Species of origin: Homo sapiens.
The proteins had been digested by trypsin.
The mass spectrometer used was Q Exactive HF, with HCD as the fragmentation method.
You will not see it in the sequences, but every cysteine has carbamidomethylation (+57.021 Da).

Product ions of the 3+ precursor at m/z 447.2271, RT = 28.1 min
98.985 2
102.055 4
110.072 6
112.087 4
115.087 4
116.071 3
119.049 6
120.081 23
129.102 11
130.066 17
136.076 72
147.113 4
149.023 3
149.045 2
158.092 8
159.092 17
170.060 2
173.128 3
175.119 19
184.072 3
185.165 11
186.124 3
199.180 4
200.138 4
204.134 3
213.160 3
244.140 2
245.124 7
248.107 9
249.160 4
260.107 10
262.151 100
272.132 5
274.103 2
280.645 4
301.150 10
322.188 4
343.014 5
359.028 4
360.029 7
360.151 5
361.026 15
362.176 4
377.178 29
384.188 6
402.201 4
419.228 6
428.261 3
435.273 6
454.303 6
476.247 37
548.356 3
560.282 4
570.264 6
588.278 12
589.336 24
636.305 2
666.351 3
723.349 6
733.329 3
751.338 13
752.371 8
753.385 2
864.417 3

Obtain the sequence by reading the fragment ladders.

The precursor ion (m/z 447.2271, charge 3+) has a neutral mass of 1338.659 Da.

For the y series, read from the C-terminus and start from water plus a proton (19.018):
y1 175.119: +156.101 = R
y2 262.151: +87.032 = S
y3 377.178: +115.027 = D
y4 476.247: +99.069 = V
y5 589.336: +113.089 = L/I
End of the y ladder to MH+: 750.33 = an unread stretch

For the b series, read from the N-terminus and start from a proton (1.007):
b2 186.124: +185.117 = a gap that could be G + K
b3 301.150: +115.026 = D
b4 402.201: +101.051 = T
b5 588.278: +186.077 = W
b6 751.338: +163.060 = Y

Result: [185.117]DTWYLVDSR, incomplete where a mass is shown. Mass does not tell L from I, so L stands for either.

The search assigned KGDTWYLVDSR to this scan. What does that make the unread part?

185.117: KG, 185.116 by calculation
The whole peptide comes to 1338.657 Da, against 1338.659 measured.

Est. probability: 0.99
Peak annotations: 112.087 is imm(R-NH3) | 136.076 is imm(Y) | 158.092 is y1-NH3+ | 159.092 is imm(W) | 175.119 is y1+ | 185.165 is internal LV-CO | 186.124 is b2+ | 213.160 is internal LV | 244.140 is y2-H2O+ | 245.124 is y2-NH3+ | 262.151 is y2+ | 274.103 is internal GDT | 301.150 is b3+ | 360.151 is y3-NH3+ | 377.178 is y3+ | 384.188 is b4-H2O+ | 402.201 is b4+ | 476.247 is y4+ | 560.282 is a5+ | 570.264 is b5-H2O+ | 588.278 is b5+ | 589.336 is y5+ | 723.349 is a6+ | 733.329 is b6-H2O+ | 751.338 is b6+